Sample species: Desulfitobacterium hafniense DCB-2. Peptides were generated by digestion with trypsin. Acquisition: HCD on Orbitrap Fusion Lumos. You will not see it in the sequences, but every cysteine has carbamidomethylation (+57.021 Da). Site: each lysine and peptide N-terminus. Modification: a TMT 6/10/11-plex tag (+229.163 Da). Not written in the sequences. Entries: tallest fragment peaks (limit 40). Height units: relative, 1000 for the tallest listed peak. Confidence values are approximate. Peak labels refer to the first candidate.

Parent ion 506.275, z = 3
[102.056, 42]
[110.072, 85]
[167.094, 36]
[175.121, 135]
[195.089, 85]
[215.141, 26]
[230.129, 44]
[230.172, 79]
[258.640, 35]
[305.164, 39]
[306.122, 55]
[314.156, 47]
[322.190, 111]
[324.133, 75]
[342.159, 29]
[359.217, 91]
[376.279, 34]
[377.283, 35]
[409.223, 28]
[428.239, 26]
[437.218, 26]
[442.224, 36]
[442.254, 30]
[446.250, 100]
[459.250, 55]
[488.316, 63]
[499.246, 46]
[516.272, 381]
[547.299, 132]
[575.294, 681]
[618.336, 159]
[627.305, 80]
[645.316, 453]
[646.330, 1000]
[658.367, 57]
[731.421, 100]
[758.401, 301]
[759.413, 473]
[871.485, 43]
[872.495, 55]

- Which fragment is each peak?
  y1 +R (175.121); y2 +F (322.190); y3 +H (459.250); y3++ (230.129); y4 +G (516.272); y4++ (258.640); y5 +E (645.316); y6 +L (758.401); y7 +L (871.485); b1 +E (359.217); b2 +S (446.250); b3 +E (575.294); b4 +A (646.330); b5 +L (759.413); b6 +L (872.495); y2-NH3 (305.164); y3-NH3 (442.224); y4-NH3 (499.246); y5-H2O (627.305); y5-H2O++ (314.156); b2-H2O (428.239); a3 (547.299); a4 (618.336); a5 (731.421); internal GH-CO (167.094); internal GH (195.089); internal EGH-H2O (306.122); internal EGH (324.133); internal GHF (342.159); internal LEGH (437.218); imm E (102.056); imm H (110.072); tag ion (230.172)

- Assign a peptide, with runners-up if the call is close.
  ESEALLEGHFR 0.99

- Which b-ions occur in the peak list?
  b1, b2, b3, b4, b5 and b6.

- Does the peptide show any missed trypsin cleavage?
  There are none.

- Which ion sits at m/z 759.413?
  m/z 759.413, ion b5, the first 5 residues (ESEAL), charge 1+.

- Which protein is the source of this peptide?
  Orotate phosphoribosyltransferase (pyrE, B8FT06), residues 19 to 29.